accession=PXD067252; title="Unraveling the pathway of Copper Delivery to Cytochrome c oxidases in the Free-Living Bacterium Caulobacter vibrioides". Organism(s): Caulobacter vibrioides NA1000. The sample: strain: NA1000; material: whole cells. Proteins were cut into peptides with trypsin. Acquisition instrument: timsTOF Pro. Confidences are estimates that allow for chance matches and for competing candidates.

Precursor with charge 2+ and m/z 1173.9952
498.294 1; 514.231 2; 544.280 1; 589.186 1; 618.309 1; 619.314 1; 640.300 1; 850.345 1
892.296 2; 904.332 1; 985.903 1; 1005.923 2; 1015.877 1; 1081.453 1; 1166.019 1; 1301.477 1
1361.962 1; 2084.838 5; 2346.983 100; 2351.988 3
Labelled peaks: y6 = 618.309, y18^2 = 985.903, y20 = 2084.838, b5 = 514.231, b19^2 = 1015.877, precursor = 2346.983
Candidate: YVGGHSDC[+57.0215]FMGSVATC[+57.0215]DDAVAK (possible, 60%)